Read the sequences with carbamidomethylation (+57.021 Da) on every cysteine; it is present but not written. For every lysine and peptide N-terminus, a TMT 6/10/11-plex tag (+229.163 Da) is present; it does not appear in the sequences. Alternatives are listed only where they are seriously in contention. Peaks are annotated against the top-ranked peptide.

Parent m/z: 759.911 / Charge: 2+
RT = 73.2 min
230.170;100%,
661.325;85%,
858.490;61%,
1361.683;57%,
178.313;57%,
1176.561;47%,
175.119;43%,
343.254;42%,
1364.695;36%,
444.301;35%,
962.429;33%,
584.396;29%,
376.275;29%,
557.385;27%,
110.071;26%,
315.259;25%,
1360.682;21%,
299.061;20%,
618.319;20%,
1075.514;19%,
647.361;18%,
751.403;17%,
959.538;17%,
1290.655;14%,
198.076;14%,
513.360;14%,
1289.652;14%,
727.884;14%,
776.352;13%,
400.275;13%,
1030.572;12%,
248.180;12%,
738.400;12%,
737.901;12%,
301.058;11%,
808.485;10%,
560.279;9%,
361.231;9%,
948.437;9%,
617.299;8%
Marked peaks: {"y1 +R": 175.119, "y5": 560.279, "y6 +T": 661.325, "y7 +D": 776.352, "y8 +W": 962.429, "y9 +I": 1075.514, "y10 +T": 1176.561, "b1 +L": 343.254, "b2 +T": 444.301, "b3 +I": 557.385, "b5 +WD": 858.490, "b6 +T": 959.538, "b7 +A": 1030.572, "a1": 315.259, "tag ion": 230.170}
Likeliest peptide: LTIWDTAGQER
How sure: almost certain
Runners-up: none
PTMs: only the fixed ones
Molecular formula: C64[13C]4H108N17[15N]O21
Bonds covered: 8 of 10
Protein: Ras-related protein RABC2a (RABC2A, O49841)
Taxon: Arabidopsis thaliana
Stretches of unproven order: G8-E10

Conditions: Sample: Arabidopsis thaliana. Sample conditions: strain: Col-4; material: seedlings; genotype: wild type; medium: half-strength Murashige and Skoog, 1% sucrose, agar; fraction: 5. Proteolysis was carried out with trypsin. Instrument = Orbitrap Fusion Lumos; fragmentation = HCD.